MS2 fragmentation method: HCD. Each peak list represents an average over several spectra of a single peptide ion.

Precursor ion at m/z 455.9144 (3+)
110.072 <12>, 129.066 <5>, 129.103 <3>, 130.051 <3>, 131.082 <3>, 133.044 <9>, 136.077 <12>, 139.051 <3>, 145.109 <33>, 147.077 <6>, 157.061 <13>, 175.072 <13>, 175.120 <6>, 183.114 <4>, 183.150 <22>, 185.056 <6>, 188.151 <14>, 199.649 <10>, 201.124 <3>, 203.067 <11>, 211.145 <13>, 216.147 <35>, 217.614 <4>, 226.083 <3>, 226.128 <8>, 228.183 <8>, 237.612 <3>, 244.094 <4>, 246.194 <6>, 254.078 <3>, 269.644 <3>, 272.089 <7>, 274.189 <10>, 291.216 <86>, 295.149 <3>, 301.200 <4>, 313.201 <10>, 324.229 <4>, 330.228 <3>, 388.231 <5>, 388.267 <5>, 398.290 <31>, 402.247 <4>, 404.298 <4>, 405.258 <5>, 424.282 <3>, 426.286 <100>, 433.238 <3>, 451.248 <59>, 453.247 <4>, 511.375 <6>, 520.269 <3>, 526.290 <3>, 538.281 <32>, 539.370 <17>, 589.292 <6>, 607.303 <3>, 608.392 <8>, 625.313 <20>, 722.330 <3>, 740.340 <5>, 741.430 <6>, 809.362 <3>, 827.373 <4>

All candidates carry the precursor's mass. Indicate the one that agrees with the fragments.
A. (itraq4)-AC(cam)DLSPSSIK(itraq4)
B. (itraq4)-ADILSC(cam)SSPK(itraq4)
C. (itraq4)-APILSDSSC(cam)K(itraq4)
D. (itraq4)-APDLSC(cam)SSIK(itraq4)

C - (itraq4)-APILSDSSC(cam)K(itraq4). Matching b and y ions: 3 for A, 3 for B, 13 for C and 4 for D.

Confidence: firm
Assigned peaks: 291.216: y1 | 451.248: y2 | 226.128: y2^2 | 538.281: y3 | 269.644: y3^2 | 625.313: y4 | 740.340: y5 | 827.373: y6 | 216.147: b1 | 313.201: b2 | 426.286: b3 | 539.370: b4 | 741.430: b6 | 274.189: y1-NH3 | 433.238: y2-H2O | 217.614: y2-NH3^2 | 520.269: y3-H2O | 607.303: y4-H2O | 722.330: y5-H2O | 809.362: y6-H2O | 608.392: b5-H2O | 188.151: a1 | 398.290: a3 | 511.375: a4 | 147.077: internal-SS-CO | 157.061: internal-SS-H2O | 175.072: internal-SS | 183.114: internal-LS-H2O | 183.150: internal-PI-CO | 185.056: internal-SD-H2O | 201.124: internal-LS | 203.067: internal-SD | 211.145: internal-PI | 324.229: internal-PIL | 526.290: internal-PILSD | 133.044: C(cam) immonium | 145.109: tag ion